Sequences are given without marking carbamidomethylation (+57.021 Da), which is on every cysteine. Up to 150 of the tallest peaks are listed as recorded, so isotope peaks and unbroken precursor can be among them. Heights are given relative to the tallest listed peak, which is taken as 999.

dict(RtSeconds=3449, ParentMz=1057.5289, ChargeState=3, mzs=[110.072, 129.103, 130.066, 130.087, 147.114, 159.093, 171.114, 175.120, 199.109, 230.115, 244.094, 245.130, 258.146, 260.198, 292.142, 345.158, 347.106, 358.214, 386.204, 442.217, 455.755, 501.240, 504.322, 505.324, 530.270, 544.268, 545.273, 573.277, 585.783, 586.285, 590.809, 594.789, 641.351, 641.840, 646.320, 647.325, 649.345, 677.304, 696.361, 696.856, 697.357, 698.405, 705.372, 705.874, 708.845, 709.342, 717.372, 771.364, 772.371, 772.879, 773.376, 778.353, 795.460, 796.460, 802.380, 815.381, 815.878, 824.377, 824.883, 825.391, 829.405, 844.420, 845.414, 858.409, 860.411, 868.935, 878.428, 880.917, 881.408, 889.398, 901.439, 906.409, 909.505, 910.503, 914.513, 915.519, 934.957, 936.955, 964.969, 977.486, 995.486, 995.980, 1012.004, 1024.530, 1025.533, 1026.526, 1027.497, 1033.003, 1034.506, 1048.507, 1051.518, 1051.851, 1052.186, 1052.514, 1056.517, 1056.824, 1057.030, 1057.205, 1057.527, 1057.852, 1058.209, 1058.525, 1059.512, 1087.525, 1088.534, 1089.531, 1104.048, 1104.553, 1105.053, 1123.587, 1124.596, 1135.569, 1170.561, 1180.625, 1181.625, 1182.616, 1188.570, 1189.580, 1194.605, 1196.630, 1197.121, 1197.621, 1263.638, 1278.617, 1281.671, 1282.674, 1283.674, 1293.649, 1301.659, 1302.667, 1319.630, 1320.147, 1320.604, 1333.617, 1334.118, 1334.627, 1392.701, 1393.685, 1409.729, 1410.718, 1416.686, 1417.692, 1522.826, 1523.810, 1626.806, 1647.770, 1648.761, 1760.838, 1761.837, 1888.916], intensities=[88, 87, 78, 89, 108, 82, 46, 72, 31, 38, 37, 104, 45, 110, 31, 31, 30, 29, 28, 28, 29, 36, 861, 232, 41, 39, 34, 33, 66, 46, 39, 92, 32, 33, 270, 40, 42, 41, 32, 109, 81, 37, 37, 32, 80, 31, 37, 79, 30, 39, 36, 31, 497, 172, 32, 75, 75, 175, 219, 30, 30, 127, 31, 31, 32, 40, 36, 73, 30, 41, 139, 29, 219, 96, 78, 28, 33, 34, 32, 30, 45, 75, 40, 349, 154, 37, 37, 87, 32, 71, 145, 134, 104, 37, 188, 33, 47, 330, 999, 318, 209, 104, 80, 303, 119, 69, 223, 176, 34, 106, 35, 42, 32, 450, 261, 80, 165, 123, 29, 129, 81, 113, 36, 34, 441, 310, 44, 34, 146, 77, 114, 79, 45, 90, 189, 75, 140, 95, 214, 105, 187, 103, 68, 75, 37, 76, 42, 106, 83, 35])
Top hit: RNKVTPN(deam)GYTLDQCIQTGVDNPGHPFIK
P(correct): 0.55
Lower-ranked matches: RN(deam)KVTPNGYTLDQCIQTGVDNPGHPFIK (0.20); RNKVTPNGYTLDQ(deam)CIQTGVDNPGHPFIK (0.15)
The peaks do not settle the modification site.
Protein: Creatine kinase S-type, mitochondrial (CKMT2, P17540)
Protein positions: 77-104
Taxon: Homo sapiens
Annotated peaks (top candidate): 504.322 (y4); 795.460 (y7); 1180.625 (y11); 1281.671 (y12); 1024.530 (y9); 1282.674 (y12 isotope); 1181.625 (y11 isotope); 505.324 (y4 isotope); 824.883 (b14++); 909.505 (y8); 1409.729 (y13); 1334.118 (b24++); 796.460 (y7 isotope); 1188.570 (b21++); 1025.533 (y9 isotope); 1051.518 (precursor-H2O+++); 1392.701 (y13-NH3); 1051.851 (precursor-H2O+++ isotope); 260.198 (y2); 696.856 (y13-NH3++); 147.114 (y1); 1123.587 (y10); 1052.186 (precursor-H2O+++ 2nd isotope); 245.130 (int PF); 910.503 (y8 isotope); 130.087 (y1-NH3); 110.072 (immonium H); 129.103 (y1-H2O); 697.357 (y13-NH3++ isotope); 1334.627 (b24++ isotope); 995.980 (b17++); 1522.826 (y14); 171.114 (int TP-CO); 258.146 (int TGV); 1283.674 (y12 2nd isotope); 590.809 (y11++); 230.115 (int QT); 1052.514 (precursor-H2O+++ 3rd isotope); 244.094 (int DQ); 698.405 (y6); 705.372 (y13++); 1263.638 (y12-H2O); 1124.596 (y10 isotope); 936.955 (b16-NH3++); 696.361 (y13-H2O++); 705.874 (y13++ isotope); 292.142 (int PGH); 199.109 (int TP); 825.391 (b14++ isotope); 358.214 (int PFI); 386.204 (int QTGV)

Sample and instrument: Sample species: Homo sapiens. The fragmentation method was HCD.